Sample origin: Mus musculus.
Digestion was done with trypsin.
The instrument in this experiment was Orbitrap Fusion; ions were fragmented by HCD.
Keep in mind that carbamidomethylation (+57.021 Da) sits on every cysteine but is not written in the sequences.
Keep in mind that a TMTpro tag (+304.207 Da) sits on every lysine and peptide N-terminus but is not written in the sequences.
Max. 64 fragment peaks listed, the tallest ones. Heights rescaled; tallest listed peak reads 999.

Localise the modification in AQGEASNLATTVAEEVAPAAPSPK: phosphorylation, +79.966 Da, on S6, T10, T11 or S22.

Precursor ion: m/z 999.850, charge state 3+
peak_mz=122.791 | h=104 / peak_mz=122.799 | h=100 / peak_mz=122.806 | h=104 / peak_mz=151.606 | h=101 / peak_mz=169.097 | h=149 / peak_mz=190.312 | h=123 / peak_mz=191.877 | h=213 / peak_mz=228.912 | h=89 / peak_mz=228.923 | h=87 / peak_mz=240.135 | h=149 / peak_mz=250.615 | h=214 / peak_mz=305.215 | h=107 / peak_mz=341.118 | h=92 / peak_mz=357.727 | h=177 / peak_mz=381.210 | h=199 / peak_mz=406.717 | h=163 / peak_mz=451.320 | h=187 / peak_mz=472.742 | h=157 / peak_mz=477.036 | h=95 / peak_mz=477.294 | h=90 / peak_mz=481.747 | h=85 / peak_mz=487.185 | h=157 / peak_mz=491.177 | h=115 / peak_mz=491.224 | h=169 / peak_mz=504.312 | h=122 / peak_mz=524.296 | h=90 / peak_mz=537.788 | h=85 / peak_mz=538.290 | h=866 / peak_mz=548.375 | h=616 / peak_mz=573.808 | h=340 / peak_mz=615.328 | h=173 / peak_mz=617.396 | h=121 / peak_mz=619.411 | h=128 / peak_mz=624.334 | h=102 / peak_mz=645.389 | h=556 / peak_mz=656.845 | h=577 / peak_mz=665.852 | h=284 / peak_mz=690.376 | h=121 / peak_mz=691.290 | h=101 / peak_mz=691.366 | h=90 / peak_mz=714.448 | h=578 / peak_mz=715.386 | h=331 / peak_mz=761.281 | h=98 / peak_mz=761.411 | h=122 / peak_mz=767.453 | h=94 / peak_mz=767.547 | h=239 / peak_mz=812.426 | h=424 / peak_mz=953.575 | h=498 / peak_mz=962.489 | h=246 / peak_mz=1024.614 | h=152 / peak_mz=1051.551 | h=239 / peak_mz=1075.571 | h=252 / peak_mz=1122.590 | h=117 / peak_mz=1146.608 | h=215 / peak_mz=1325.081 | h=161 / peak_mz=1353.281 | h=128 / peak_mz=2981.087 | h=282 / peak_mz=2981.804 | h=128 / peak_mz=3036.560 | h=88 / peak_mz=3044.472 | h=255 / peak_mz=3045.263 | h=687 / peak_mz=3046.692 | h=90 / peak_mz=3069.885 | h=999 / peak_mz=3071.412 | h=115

Take y4^2 at 406.717, y4 at 812.426 and y7 at 1051.551: this evidence fits S22 and not T11. Ion evidence (y4^2 at 406.717, y4 at 812.426 and y7 at 1051.551) fits S22, not T10. Localization to S22 is in line with y4 at 812.426, b7 at 962.489 and b8 at 1075.571; localization to S6 is not. The modification is located at S22, i.e. AQGEASNLATTVAEEVAPAAPS[Phospho]PK.

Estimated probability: 0.99
Interpreted peaks: 240.135 [internal APA] | 305.215 [intact tag] | 357.727 [y4-98^2] | 406.717 [y4^2] | 451.320 [y1] | 477.294 [y7-98^2] | 504.312 [b2] | 548.375 [y2] | 617.396 [y3-98] | 690.376 [b4] | 714.448 [y4-98] | 761.411 [b5] | 812.426 [y4] | 953.575 [y7-98] | 962.489 [b7] | 1024.614 [y8-98] | 1051.551 [y7] | 1075.571 [b8] | 1122.590 [y8] | 1146.608 [b9]